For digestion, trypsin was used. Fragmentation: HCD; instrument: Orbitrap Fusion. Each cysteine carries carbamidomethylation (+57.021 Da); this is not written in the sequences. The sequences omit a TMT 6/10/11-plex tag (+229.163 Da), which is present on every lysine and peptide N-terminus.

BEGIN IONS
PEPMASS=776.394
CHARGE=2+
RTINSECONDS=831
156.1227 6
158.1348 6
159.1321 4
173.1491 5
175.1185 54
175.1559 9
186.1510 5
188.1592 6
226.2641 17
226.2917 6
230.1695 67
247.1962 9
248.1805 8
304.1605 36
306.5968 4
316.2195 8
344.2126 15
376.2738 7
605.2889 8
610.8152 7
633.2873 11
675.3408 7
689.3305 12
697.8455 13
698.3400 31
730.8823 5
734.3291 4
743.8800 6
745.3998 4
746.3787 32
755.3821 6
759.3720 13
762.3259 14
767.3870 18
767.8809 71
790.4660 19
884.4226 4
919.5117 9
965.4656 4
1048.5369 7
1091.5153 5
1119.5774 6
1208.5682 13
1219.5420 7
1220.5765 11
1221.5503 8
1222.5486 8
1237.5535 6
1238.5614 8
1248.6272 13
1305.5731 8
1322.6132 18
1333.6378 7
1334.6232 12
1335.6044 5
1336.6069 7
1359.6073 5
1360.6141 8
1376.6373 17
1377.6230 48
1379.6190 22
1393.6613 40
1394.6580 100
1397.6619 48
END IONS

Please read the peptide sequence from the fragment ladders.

The 2+ precursor at m/z 776.394 corresponds to a neutral mass of 1550.773 Da.

y series | from C-terminus | start H2O + H+ (19.018):
y1 175.1185: +156.1007 = R
y2 304.1605: +129.0420 = E
y4 790.4660: +486.3055 = maybe E + K(+229.16); order not shown
y5 919.5117: +129.0457 = E
y6 1048.5369: +129.0252 = E
y7 1208.5682: +160.0313 = C(+57.02)
From the final y ion to the full peptide (MH+): 343.21 = N with the terminal +229.16

b ladder as read from the N-terminus, with a proton (1.007) as the base:
b1 344.2126: +343.2053 = N with the terminal +229.16
b3 633.2873: +289.0747 = maybe C(+57.02) + E; order not shown
b4 762.3259: +129.0386 = E
b5 1119.5774: +357.2515 = K(+229.16)
b6 1248.6272: +129.0498 = E
Between the last b ion and the whole peptide (MH+ - H2O): 285.14 = maybe E + R, or V + W; order not shown

Result: NCEEKEER, 1550.776 Da (calculated).

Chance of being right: 99%
Fragment assignments: 175.1185 y1, 230.1695 whole tag, 304.1605 y2, 316.2195 a1, 344.2126 b1, 605.2889 a3, 633.2873 b3, 689.3305 b7^2, 734.3291 a4, 762.3259 b4, 767.3870 parent-18^2, 767.8809 parent-17^2, 790.4660 y4, 919.5117 y5, 1048.5369 y6, 1119.5774 b5, 1208.5682 y7, 1248.6272 b6